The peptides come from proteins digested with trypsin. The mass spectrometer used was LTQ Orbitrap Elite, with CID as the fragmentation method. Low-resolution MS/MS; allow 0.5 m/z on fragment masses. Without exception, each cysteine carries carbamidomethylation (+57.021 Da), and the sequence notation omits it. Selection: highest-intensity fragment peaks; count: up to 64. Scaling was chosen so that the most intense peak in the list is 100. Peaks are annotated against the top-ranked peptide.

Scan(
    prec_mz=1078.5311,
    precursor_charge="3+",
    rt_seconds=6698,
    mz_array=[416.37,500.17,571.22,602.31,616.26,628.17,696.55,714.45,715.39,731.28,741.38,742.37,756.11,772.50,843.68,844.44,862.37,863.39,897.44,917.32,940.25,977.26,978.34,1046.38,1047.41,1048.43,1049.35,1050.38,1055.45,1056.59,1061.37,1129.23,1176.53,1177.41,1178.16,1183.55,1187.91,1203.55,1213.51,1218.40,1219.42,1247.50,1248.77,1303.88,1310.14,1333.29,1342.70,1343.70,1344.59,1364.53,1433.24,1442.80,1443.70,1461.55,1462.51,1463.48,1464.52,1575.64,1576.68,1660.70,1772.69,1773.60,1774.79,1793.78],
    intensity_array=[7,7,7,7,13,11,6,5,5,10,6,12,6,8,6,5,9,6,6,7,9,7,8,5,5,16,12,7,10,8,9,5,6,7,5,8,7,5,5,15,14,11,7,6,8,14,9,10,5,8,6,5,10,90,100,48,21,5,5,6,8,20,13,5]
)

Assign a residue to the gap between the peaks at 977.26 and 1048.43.
Observed difference: 71.17. Matching residue: alanine (A). Residue mass: 71.04.

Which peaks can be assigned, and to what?
416.37 [y4], 616.26 [y6], 731.28 [y7], 862.37 [y8], 977.26 [y9], 1048.43 [y10], 1176.53 [y11], 1364.53 [y13], 1461.55 [y14], 1046.38 [y20++], 1247.50 [y24++], 1303.88 [y25++], 500.17 [b5], 571.22 [b6], 628.17 [b7], 741.38 [b8], 1055.45 [b11], 1213.51 [b13], 1342.70 [b14], 1772.69 [b18], 1129.23 [b23++], 1443.70 [y14-H2O], 940.25 [b10 or b28+++], 863.39 [y8 iso1], 1049.35 [y10 iso1], 1056.59 [b11 iso1], 1462.51 [y14 iso1]

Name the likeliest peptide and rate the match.
DALEAAGLKADSAEVSMIPSTKADMDAETAPK - 0.99